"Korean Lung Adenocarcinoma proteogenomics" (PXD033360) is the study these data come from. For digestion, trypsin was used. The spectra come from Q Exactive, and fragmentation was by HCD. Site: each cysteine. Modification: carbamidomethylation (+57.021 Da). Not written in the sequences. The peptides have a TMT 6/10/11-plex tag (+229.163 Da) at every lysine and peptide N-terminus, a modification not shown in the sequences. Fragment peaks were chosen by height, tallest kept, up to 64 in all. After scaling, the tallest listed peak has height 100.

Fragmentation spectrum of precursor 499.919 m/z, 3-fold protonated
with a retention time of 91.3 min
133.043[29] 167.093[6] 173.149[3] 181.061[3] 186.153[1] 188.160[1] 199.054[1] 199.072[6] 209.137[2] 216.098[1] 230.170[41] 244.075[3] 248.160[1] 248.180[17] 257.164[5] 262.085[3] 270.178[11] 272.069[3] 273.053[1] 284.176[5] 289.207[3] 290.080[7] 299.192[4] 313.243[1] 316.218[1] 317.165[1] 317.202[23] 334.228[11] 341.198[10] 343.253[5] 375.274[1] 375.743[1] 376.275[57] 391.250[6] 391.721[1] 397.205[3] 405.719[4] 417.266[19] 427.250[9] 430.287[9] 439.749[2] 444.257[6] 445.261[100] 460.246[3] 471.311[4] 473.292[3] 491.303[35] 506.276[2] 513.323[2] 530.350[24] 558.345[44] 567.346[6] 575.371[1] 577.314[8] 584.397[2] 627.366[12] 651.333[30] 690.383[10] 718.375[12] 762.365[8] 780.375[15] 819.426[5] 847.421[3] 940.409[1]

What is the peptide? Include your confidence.
SQLCECDK, almost certain, 99%

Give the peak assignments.
133.043: immonium C(cam), 230.170: intact tag, 262.085: internal CE-CO, 272.069: internal CE-H2O, 289.207: a1, 290.080: internal CE, 317.165: y3-H2O 2+, 317.202: b1, 376.275: y1, 417.266: a2, 427.250: b2-H2O, 445.261: b2, 473.292: y2-H2O, 491.303: y2, 530.350: a3, 558.345: b3, 651.333: y3, 690.383: a4, 718.375: b4, 762.365: y4-H2O, 780.375: y4, 819.426: a5, 847.421: b5, 940.409: y5

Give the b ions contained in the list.
b1, b2, b3, b4 and b5.